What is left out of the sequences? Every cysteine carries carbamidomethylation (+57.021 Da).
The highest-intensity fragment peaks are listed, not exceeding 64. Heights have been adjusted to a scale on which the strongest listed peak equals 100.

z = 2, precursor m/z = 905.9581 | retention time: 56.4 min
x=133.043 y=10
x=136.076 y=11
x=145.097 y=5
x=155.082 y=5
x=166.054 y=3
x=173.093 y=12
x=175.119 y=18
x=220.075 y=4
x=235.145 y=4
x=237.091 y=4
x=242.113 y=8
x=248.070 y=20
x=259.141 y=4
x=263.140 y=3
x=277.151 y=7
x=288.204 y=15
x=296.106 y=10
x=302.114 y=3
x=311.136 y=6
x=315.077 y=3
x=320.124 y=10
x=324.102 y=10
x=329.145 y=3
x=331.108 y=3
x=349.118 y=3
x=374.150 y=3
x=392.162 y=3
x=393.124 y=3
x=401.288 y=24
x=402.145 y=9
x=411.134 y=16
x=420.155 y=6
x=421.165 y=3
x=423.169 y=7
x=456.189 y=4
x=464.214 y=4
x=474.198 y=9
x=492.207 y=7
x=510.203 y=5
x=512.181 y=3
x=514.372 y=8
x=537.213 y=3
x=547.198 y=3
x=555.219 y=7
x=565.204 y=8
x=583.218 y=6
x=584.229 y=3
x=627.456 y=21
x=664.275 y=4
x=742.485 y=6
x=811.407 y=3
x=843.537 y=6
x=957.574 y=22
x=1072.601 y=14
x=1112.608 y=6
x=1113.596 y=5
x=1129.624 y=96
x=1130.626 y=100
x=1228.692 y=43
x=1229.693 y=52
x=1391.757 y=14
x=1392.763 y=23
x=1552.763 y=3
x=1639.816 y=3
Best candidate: ATSCYVGDNTDLIILR 99%
Modifications: only the fixed ones | Calculated mass: 1809.8931 Da | Precursor mass error: +4.7 ppm | Explained intensity: 86% | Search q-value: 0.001 | Protein: Adenylosuccinate lyase (ADSL, P30566) | Protein positions: 110-125 | Taxon: Homo sapiens | Measured neutral mass: 1809.902 Da | Order taken from the database: A1-T2, S3-C4
Ions assigned:
133.043  C(cam) immonium
136.076  Y immonium
145.097  a2
155.082  b2-H2O
173.093  b2
175.119  y1
220.075  int(SC-CO)
235.145  int(YV-CO)
242.113  b3-H2O
248.070  int(SC)
263.140  int(YV)
288.204  y2
296.106  int(CY-CO)
324.102  int(CY)
331.108  int(TSC-H2O)
349.118  int(TSC)
392.162  a4
393.124  int(SCY-H2O)
401.288  y3
402.145  b4-H2O
411.134  int(SCY)
420.155  b4
423.169  int(CYV)
510.203  int(SCYV)
512.181  int(TSCY)
514.372  y4
565.204  b5-H2O
583.218  b5
627.456  y5
664.275  b6-H2O
742.485  y6
811.407  y14-NH3++
843.537  y7
957.574  y8
1072.601  y9
1129.624  y10
1130.626  y10 isotope
1228.692  y11
1229.693  y11 isotope
1391.757  y12
1392.763  y12 isotope

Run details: Source organism: Homo sapiens. The digest was prepared with trypsin. Spectra from Q Exactive, fragmentation method HCD.